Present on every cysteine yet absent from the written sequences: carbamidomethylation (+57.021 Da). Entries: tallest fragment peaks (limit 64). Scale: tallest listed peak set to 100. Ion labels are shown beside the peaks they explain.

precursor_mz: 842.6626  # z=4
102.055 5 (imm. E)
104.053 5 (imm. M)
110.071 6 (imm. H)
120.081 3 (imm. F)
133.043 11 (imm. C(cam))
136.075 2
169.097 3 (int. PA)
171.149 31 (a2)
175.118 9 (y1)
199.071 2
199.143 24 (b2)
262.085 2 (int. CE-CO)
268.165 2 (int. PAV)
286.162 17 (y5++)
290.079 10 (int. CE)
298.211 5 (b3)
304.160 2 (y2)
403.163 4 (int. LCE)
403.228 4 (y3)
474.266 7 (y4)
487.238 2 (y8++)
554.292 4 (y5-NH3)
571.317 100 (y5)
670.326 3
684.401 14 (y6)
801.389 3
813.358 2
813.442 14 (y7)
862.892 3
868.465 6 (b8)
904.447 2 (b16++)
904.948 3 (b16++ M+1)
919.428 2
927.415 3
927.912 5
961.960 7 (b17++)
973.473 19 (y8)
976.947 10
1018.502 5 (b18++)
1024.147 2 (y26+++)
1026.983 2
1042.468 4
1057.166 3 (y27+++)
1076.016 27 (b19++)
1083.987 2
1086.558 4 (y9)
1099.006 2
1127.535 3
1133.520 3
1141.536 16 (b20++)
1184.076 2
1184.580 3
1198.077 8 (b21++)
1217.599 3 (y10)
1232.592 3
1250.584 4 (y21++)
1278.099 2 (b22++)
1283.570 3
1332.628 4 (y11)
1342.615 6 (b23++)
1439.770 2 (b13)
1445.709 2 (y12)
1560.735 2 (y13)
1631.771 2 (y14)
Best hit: VVVFQSAHPDIFVCHADIDMLCEIPAVER (prob. 99%)
Chemical formula: C149H231N39O44S3 | Calculated monoisotopic mass: 3366.6199 Da | Precursor error: +0.4 ppm | Share of listed intensity explained: 87% | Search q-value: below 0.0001 | From protein: Uncharacterized protein LOC116295562 (LOC116295562, A0A6P8I367) | Position in protein: 53-81

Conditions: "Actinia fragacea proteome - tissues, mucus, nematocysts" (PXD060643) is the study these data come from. The material is from Actinia fragacea. Sample details: material: nematocysts; extract: SDT buffer protein extract, trypsin digest. Protease: trypsin. Acquired on Q Exactive HF.